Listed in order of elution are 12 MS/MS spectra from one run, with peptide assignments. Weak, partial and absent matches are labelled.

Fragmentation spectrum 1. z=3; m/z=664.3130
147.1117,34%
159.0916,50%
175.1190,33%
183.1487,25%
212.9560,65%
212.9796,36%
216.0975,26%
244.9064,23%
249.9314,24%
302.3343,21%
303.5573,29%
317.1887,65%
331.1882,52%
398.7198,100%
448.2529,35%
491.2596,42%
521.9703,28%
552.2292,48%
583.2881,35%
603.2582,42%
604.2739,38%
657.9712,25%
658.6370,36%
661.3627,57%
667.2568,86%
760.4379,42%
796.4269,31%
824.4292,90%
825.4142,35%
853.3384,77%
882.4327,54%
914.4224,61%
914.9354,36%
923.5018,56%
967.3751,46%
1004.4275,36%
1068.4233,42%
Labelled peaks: none made
First choice: none found
Observed mass: 1989.917 Da

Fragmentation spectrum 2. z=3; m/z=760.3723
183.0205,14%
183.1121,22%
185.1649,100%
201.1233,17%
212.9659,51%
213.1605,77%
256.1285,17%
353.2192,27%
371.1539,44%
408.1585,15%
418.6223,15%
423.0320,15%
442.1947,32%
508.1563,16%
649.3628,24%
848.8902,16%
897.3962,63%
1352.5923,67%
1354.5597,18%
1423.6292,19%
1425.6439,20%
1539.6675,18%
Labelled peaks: y11 at 1352.5923; y12 at 1423.6292; y15^2 at 848.8902; y16^2 at 897.3962; b2 at 213.1605; a2 at 185.1649; internal IS-18 at 183.1121; internal IS at 201.1233; internal SAP at 256.1285; internal PSAD at 371.1539
First choice: VIISAPSADAPMFVM[+15.9949]GFNHEK selected as M+2
Match confidence: 0.75
Other possibilities: VIISAPSADAPM[+15.9949]FVMGFNHEK selected as M+2 (prob. 0.10)
Observed mass: 2278.095 Da (M+2 peak)

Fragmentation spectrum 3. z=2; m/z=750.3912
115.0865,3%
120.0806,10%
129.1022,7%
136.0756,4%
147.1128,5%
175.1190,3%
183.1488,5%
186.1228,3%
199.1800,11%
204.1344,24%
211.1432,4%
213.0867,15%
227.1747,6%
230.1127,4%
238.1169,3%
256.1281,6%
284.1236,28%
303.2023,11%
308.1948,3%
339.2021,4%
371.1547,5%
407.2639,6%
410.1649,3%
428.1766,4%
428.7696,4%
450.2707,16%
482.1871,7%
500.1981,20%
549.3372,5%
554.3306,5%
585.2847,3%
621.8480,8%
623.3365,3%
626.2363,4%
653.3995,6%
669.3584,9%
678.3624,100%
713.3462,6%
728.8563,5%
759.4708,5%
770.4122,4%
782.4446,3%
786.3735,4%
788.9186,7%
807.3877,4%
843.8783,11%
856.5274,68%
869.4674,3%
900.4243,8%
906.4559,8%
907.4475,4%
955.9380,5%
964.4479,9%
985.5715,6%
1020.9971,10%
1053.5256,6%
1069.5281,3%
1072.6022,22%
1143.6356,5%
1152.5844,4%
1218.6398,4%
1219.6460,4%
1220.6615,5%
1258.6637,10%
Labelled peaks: y1 at 147.1128; y2 at 204.1344; y3 at 303.2023; y4 at 450.2707; y5 at 549.3372; y7 at 759.4708; y8 at 856.5274; y8^2 at 428.7696; y9 at 985.5715; y10 at 1072.6022; y11 at 1143.6356; y12 at 1258.6637; y13^2 at 678.3624; b5 at 428.1766; y1-18 at 129.1022; y2-18 at 186.1228; y13-18^2 at 669.3584; b5-18 at 410.1649; b7-18 at 626.2363; internal PL-28 at 183.1488; internal PL at 211.1432; internal PN[+0.9840] at 213.0867; internal PN[+0.9840]A at 284.1236; internal PPL at 308.1948; internal SPN[+0.9840]A at 371.1547; internal PPLV at 407.2639; internal PN[+0.9840]ASE at 500.1981; internal PPLVF at 554.3306; internal PPLVFV at 653.3995; imm(F) at 120.0806
First choice: GSPN[+0.9840]ASEPPLVFVGK
Match confidence: 0.99
PTMs: deamidation on N4; Mass error: +0.7 ppm; Observed mass: 1498.768 Da; Order taken from the database: G1-S2, P9-L10

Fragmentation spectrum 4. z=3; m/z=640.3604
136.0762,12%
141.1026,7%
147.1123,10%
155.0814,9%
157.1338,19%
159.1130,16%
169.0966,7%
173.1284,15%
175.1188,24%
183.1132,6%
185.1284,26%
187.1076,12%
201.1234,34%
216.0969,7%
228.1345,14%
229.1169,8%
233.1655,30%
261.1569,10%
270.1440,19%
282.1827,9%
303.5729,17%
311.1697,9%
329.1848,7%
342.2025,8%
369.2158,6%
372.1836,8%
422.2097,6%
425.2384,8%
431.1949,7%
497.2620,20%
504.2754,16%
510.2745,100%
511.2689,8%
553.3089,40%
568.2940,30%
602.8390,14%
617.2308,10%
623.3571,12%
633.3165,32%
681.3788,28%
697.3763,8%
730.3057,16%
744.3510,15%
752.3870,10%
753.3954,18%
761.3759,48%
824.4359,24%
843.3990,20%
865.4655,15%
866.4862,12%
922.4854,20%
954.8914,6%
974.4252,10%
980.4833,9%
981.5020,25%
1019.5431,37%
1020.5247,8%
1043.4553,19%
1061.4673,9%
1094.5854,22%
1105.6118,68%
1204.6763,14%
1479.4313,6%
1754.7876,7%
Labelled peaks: y1 at 175.1188; y4 at 497.2620; y5 at 568.2940; y6 at 681.3788; y7 at 824.4359; y10 at 1105.6118; y10^2 at 553.3089; y11 at 1204.6763; y11^2 at 602.8390; b2 at 201.1234; b2-18 at 183.1132; b3-18 at 270.1440; b4-18 at 369.2158; a2 at 173.1284; internal PAL at 282.1827; internal PALE[+14.0157] at 425.2384
First choice: ISSVQSIVPALE[+14.0157]IANAHR
Match confidence: 0.40
Observed mass: 1918.059 Da

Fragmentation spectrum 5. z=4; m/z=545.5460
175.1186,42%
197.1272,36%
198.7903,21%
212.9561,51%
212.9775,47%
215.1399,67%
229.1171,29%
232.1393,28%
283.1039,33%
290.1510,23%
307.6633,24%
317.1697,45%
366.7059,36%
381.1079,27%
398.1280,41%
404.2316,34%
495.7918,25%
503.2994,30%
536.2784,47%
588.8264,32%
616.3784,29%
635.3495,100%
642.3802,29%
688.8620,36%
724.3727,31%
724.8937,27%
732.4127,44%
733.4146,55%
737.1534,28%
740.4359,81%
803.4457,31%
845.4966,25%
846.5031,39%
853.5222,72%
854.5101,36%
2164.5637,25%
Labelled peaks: y1 at 175.1186; y7 at 740.4359; y8 at 853.5222; y9^2 at 495.7918; y11^2 at 588.8264; y13^2 at 688.8620; y14^2 at 724.3727; b5 at 536.2784; b6 at 635.3495; b7 at 732.4127; b7^2 at 366.7059; b8 at 803.4457; internal VP at 197.1272; internal VE at 229.1171
First choice: GIHVEVPAAEAN[+0.9840]HLGPLQVAR
Match confidence: 0.85
PTMs: deamidation on N12; Mass error: +0.2 ppm; Observed mass: 2178.155 Da; Order taken from the database: G1-E5, A9-E10, A11-N12, G15-A20

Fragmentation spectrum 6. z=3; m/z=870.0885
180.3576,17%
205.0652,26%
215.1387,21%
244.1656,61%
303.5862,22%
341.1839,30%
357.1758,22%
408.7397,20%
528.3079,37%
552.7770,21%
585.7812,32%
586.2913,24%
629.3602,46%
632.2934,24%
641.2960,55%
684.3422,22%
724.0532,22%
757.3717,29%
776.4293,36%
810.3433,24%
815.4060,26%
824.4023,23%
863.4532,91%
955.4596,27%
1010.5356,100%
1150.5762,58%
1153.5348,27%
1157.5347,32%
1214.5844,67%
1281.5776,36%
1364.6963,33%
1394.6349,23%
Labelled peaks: y2 at 244.1656; y5 at 528.3079; y6 at 629.3602; y7 at 776.4293; y8 at 863.4532; y9 at 1010.5356; y11 at 1214.5844; b4 at 357.1758; b7 at 810.3433; b10 at 1153.5348; b11 at 1281.5776; b11^2 at 641.2960; y3-17 at 341.1839; b11-18^2 at 632.2934; internal GM[+15.9949] at 205.0652; internal IT at 215.1387
First choice: TPGTW[+15.9949]NHITEQIGM[+15.9949]FSFTGLNPK
Match confidence: 0.50
Other possibilities: TPGTWNH[+15.9949]ITEQIGM[+15.9949]FSFTGLNPK (prob. 0.10); TP[+15.9949]GTWNHITEQIGM[+15.9949]FSFTGLNPK (prob. 0.10)
Observed mass: 2607.244 Da

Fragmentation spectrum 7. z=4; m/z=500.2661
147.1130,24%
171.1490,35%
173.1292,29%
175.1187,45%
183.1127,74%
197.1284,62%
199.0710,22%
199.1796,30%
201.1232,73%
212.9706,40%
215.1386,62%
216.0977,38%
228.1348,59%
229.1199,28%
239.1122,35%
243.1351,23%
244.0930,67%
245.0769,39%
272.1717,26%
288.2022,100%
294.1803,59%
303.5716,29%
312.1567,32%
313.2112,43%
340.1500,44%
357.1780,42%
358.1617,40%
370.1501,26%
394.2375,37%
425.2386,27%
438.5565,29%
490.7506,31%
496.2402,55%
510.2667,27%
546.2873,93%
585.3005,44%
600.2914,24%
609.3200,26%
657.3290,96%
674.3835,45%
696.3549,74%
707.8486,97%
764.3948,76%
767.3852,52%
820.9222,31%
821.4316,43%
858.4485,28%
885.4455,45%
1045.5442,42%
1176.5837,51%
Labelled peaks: y1 at 175.1187; y2 at 288.2022; y4 at 546.2873; y5 at 674.3835; y6^2 at 394.2375; y8 at 1045.5442; y9 at 1176.5837; y10^2 at 657.3290; y10^3 at 438.5565; y11^2 at 707.8486; y12^2 at 764.3948; y13^2 at 820.9222; y14^2 at 885.4455; b2 at 228.1348; b3 at 357.1780; b3-17 at 340.1500; internal LT-18 at 197.1284; internal LT at 215.1386; internal NE-28 at 216.0977; internal TH at 239.1122; internal EL at 243.1351; internal NE at 244.0930
First choice: LNELLTHMEELKEEIR selected as M+1
Match confidence: 0.99
PTMs: none; Observed mass: 1997.035 Da (M+1 peak); Order taken from the database: L1-N2

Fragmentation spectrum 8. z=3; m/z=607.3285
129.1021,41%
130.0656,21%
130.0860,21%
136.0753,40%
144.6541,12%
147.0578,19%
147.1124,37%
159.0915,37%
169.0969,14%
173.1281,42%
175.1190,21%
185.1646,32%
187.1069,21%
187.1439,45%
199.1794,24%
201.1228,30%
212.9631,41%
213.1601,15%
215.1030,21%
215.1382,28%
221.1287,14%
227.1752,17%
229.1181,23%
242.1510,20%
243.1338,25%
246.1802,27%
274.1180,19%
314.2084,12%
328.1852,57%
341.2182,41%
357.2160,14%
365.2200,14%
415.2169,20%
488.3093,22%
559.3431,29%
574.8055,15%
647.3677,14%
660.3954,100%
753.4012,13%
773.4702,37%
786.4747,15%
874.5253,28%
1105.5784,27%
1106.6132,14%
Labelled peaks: y1 at 147.1124; y2 at 246.1802; y4 at 488.3093; y5 at 559.3431; y6 at 660.3954; y7 at 773.4702; y8 at 874.5253; y10 at 1105.5784; b2 at 215.1030; b3 at 328.1852; y1-18 at 129.1021; y1-17 at 130.0860; y3-18 at 357.2160; b7-18 at 753.4012; a2 at 187.1069; internal IS-28 at 173.1281; internal TI-28 at 187.1439; internal II-28 at 199.1794; internal IS at 201.1228; internal TI at 215.1382; internal II at 227.1752; internal DI at 229.1181; internal LE at 243.1338; internal SW at 274.1180; internal IIS at 314.2084; internal TALE at 415.2169; imm(W) at 159.0915
First choice: VDIISWGC[+71.0371]TITALEVK selected as M+1
Match confidence: 0.99
PTMs: propionamide on C8; Observed mass: 1818.964 Da (M+1 peak); Order taken from the database: V1-D2, I4-W6, G7-C8, L13-E14

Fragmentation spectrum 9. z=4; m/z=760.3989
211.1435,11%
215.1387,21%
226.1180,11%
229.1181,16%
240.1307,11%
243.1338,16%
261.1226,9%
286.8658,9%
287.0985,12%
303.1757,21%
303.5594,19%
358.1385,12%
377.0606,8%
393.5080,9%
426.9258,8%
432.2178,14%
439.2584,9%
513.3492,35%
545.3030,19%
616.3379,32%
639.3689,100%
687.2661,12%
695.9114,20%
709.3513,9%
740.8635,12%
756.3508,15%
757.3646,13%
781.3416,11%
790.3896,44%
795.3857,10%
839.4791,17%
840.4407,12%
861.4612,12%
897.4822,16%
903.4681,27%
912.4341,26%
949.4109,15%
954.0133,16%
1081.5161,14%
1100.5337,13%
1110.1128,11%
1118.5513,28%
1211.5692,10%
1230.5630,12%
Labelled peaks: y2 at 303.1757; y3 at 432.2178; y4 at 545.3030; y5 at 616.3379; y7 at 903.4681; y10 at 1118.5513; b2 at 243.1338; b7 at 790.3896; y10-18 at 1100.5337; b4-18 at 439.2584; a2 at 215.1387
First choice: ELLTEFGYKGEETPIIVGSALC[+71.0371]ALEQR selected as M+1
Match confidence: 0.90
PTMs: propionamide on C22; Observed mass: 3037.566 Da (M+1 peak); Order taken from the database: E1-L2, L3-G7, Y8-V17, G18-A20, L21-C22, Q26-R27

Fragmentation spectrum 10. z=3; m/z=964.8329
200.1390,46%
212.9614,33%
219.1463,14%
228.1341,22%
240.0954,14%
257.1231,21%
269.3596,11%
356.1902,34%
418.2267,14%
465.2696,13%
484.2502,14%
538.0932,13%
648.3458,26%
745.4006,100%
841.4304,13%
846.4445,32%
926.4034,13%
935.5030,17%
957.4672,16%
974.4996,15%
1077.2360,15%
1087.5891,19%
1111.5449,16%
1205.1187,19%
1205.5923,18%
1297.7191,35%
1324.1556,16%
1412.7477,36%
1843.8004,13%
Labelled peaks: y5 at 648.3458; y6 at 745.4006; y7 at 846.4445; y8 at 974.4996; y9 at 1087.5891; y11 at 1297.7191; y12 at 1412.7477; b2 at 228.1341; b3 at 356.1902; b4 at 484.2502; y8-17 at 957.4672; y21-17^2 at 1324.1556; a2 at 200.1390; internal QQ at 257.1231
First choice: NLQQWYIEEFKDPLLQTPPAWFK selected as M+1
Match confidence: 0.90
PTMs: none; Observed mass: 2891.477 Da (M+1 peak); Order taken from the database: N1-L2, W5-K11, P13-L14, P19-K23

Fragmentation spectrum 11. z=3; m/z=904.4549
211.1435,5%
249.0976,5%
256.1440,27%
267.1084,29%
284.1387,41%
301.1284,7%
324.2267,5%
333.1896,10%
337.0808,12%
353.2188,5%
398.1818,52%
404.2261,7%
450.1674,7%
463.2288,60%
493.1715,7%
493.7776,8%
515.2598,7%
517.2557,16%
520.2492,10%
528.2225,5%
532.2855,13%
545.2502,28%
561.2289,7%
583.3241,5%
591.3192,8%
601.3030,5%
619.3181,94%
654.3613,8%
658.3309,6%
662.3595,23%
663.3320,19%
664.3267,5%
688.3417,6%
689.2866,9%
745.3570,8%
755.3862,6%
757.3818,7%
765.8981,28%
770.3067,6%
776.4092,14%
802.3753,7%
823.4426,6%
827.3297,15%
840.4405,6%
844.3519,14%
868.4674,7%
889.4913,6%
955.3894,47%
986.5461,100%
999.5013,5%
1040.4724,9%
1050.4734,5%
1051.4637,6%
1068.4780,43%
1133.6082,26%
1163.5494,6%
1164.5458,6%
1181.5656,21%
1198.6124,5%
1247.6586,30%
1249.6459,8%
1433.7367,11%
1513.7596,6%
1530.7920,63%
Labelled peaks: y2 at 333.1896; y3 at 404.2261; y4 at 532.2855; y5 at 663.3320; y6 at 776.4092; y7 at 889.4913; y8 at 986.5461; y8^2 at 493.7776; y9 at 1133.6082; y10 at 1247.6586; y11 at 1433.7367; y12 at 1530.7920; y12^2 at 765.8981; b2 at 267.1084; b4 at 463.2288; b5 at 520.2492; b6 at 619.3181; b7 at 770.3067; b8 at 827.3297; b9 at 955.3894; b10 at 1068.4780; b11 at 1181.5656; y4-17 at 515.2598; y12-17 at 1513.7596; y12-17^2 at 757.3818; b2-18 at 249.0976; b6-18 at 601.3030; b10-18 at 1050.4734; b11-18 at 1163.5494; a6 at 591.3192; internal IP at 211.1435; internal PW-28 at 256.1440; internal PW at 284.1387; internal WN at 301.1284; internal IIP at 324.2267; internal C[+47.9847]GQ at 337.0808; internal PVGV at 353.2188; internal PWN at 398.1818; internal C[+47.9847]GQI at 450.1674; internal PWNF at 545.2502; internal PVGVC[+47.9847]G at 561.2289; internal PLLMQ at 583.3241; internal PLLMQA at 654.3613; internal PWNFPL at 755.3862; b11-18 M+1 at 1164.5458
First choice: HEPVGVC[+47.9847]GQIIPWNFPLLMQAWK
Match confidence: 0.90
PTMs: trioxidation on C7; Mass error: +1.1 ppm; Observed mass: 2710.343 Da; Order taken from the database: H1-E2, P3-V4, W22-K23

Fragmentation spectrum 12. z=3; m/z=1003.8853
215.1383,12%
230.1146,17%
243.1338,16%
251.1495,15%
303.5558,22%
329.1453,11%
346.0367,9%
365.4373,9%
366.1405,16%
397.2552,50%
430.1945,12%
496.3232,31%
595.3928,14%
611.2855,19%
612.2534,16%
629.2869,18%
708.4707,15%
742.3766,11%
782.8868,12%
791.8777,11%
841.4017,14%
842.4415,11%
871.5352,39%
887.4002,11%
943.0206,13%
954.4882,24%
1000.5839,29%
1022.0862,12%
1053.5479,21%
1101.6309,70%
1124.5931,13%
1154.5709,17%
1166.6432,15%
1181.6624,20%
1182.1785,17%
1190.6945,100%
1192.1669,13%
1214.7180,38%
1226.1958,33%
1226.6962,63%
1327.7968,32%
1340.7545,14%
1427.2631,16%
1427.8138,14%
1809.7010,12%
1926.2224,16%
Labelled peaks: y3 at 397.2552; y4 at 496.3232; y5 at 595.3928; y6 at 708.4707; y7 at 871.5352; y8 at 1000.5839; y9 at 1101.6309; y10 at 1214.7180; y11 at 1327.7968; y20^2 at 1190.6945; y21^2 at 1226.1958; y23^2 at 1340.7545; b4 at 329.1453; b5 at 430.1945; b7 at 629.2869; b15^2 at 791.8777; y20-18^2 at 1181.6624; y20-17^2 at 1182.1785; b7-18 at 611.2855; b7-17 at 612.2534; b15-18^2 at 782.8868; internal LT at 215.1383; internal TQ at 230.1146; internal EI at 243.1338; internal HL at 251.1495; y21^2 M+1 at 1226.6962
First choice: GVGDTQAPEIDRTELVLLTEYLVVHLK selected as M+1
Match confidence: 0.99
PTMs: none; Observed mass: 3008.634 Da (M+1 peak); Order taken from the database: G1-D4, P8-L15, H25-K27

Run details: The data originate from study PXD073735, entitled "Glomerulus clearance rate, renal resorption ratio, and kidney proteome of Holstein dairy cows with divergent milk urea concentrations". The origin of the sample is Bos taurus. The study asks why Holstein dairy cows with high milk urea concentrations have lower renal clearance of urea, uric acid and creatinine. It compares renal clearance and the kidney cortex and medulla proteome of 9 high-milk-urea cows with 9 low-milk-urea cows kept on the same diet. Enzymatic digestion was performed using trypsin. Data acquired on Q Exactive HF.